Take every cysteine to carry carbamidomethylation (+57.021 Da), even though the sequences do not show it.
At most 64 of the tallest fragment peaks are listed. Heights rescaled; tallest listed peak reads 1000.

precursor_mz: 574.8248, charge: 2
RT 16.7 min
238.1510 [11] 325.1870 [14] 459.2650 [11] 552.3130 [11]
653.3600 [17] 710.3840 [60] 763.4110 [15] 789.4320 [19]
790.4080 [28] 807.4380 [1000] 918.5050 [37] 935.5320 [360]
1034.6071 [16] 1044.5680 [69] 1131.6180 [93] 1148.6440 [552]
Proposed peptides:
1) NVKPGTYTIR, confident
Mods: none | Monoisotopic mass: 1147.6350 Da | Bond coverage: 6 of 9 | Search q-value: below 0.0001 | Observed mass: 1147.635 Da
Explained peaks:
325.1870  b3-NH3
459.2650  y8-H2O^2+
552.3130  y4
653.3600  y5
710.3840  y6
789.4320  y7-H2O
790.4080  y7-NH3
807.4380  y7
918.5050  y8-NH3
935.5320  y8
1034.6071  y9
1148.6440  precursor

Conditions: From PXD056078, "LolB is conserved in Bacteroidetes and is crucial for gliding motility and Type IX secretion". Sampled organism(s): Flavobacterium johnsoniae. The proteins were cleaved with trypsin. Note that the instrument was timsTOF Pro.